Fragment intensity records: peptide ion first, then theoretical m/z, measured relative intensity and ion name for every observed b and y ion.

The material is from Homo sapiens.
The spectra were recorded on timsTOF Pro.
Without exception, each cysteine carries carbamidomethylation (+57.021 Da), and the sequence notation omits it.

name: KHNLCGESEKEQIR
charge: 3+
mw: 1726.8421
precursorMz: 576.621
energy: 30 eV
mz_array: [266.161, 288.203, 337.203, 380.204, 401.725, 416.262, 420.195, 445.241, 463.711, 493.288, 509.762, 528.232, 538.273, 545.304, 592.280, 618.288, 653.319, 656.801, 673.399, 674.830, 710.340, 720.830, 731.851, 777.372, 800.381, 802.442, 839.383, 889.474, 926.415, 1018.516, 1055.458, 1075.538, 1235.568, 1348.653, 1462.695]
intensity_array: [282, 150, 268, 59, 91, 152, 128, 402, 122, 166, 166, 258, 81, 1000, 278, 235, 140, 97, 375, 176, 51, 110, 402, 122, 353, 197, 55, 177, 20, 77, 57, 24, 45, 45, 67]
label: ["b2", "y2", "y5^2", "b3", "y6^2", "y3", "b7^2", "y7^2", "b8^2", "b4", "y8^2", "b9^2", "y9^2", "y4", "b10^2", "y10^2", "b5", "b11^2", "y5", "y11^2", "b6", "b12^2", "y12^2", "b13^2", "y13^2", "y6", "b7", "y7", "b8", "y8", "b9", "y9", "y10", "y11", "y12"]

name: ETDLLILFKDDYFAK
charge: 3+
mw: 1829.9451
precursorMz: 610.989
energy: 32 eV
mz_array: [231.098, 365.218, 517.253, 528.282, 572.293, 573.795, 630.337, 643.309, 686.879, 758.336, 800.935, 886.430, 1033.499, 1146.583, 1259.667]
intensity_array: [530, 333, 1000, 286, 339, 417, 428, 155, 202, 357, 464, 71, 161, 303, 268]
label: ["b2", "y3", "y8^2", "y4", "b5", "y9^2", "y10^2", "y5", "y11^2", "y6", "y13^2", "y7", "y8", "y9", "y10"]

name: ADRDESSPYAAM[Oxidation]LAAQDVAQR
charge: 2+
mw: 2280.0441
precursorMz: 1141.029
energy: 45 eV
mz_array: [458.199, 473.283, 587.242, 716.369, 761.306, 971.527]
intensity_array: [1000, 652, 393, 270, 753, 674]
label: ["b4", "y4", "b5", "y6", "b7", "y9"]

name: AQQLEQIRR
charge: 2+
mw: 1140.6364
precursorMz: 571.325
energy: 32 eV
mz_array: [328.162, 331.220, 441.246, 444.304, 570.288, 572.363, 698.347, 701.405, 814.489, 942.548, 967.532]
intensity_array: [729, 296, 68, 327, 457, 216, 290, 259, 1000, 62, 352]
label: ["b3", "y2", "b4", "y3", "b5", "y4", "b6", "y5", "y6", "y7", "b8"]

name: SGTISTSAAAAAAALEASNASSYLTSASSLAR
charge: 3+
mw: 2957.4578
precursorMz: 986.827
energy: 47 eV
mz_array: [246.108, 246.156, 359.193, 359.240, 446.225, 446.272, 533.304, 534.788, 547.272, 578.304, 604.341, 634.304, 691.373, 705.341, 776.378, 792.421, 793.394, 847.416, 905.505, 914.458, 918.453, 985.495, 989.490, 1060.527, 1068.568, 1131.564, 1155.600, 1242.632, 1244.648, 1313.670, 1357.186, 1373.691, 1427.713, 1514.745, 1585.782]
intensity_array: [305, 222, 575, 772, 317, 922, 371, 132, 371, 180, 1000, 335, 347, 144, 455, 826, 66, 359, 743, 275, 389, 437, 293, 162, 443, 132, 599, 341, 78, 323, 551, 60, 275, 323, 78]
label: ["b3", "y2", "b4", "y3", "b5", "y4", "y5", "y10^2", "b6", "y11^2", "y6", "b7", "y7", "b8", "b9", "y8", "y16^2", "b10", "y9", "y18^2", "b11", "y20^2", "b12", "b13", "y10", "b14", "y11", "y12", "b15", "y13", "y29^2", "b16", "y14", "y15", "y16"]